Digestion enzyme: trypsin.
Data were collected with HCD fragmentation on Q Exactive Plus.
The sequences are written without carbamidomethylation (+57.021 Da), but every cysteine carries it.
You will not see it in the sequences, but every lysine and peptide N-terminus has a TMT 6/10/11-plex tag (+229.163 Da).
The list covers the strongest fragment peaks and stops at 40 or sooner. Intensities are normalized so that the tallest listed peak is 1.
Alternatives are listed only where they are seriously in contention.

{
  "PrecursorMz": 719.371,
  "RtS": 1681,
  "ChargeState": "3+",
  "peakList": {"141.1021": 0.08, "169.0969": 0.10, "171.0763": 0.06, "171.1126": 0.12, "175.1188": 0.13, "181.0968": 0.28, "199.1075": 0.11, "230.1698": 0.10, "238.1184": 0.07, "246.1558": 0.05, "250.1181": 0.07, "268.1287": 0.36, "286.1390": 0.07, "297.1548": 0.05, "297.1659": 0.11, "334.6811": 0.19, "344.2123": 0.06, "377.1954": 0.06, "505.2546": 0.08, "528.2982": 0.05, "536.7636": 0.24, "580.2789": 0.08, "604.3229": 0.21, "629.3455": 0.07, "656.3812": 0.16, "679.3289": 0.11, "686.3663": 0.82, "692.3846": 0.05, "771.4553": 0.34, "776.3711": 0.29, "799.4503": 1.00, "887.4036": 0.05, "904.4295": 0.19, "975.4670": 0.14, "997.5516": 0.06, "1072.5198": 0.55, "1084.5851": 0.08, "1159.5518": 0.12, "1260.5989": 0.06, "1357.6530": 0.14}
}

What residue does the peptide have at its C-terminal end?
R = arginine.

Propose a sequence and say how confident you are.
GGPSTGLPTSPAQGDVQMAR - confident

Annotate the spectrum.
799.4503 b7; 686.3663 b6; 1072.5198 y10; 268.1287 int(PST-18); 771.4553 a7; 776.3711 y7; 181.0968 int(PT-18); 536.7636 y10^2; 604.3229 y5; 904.4295 y8; 1357.6530 y13; 975.4670 y9; 175.1188 y1; 1159.5518 y11; 171.1126 int(GL); 199.1075 int(PT); 679.3289 y13^2; 169.0969 int(PA); 230.1698 cleaved tag; 141.1021 int(PA-28); 580.2789 y11^2; 1084.5851 b10; 505.2546 y4; 286.1390 int(PST); 629.3455 b5; 377.1954 y3; 1260.5989 y12; 997.5516 b9; 344.2123 b2; 297.1548 int(PAQ); 887.4036 y8-17; 528.2982 b4; 246.1558 y2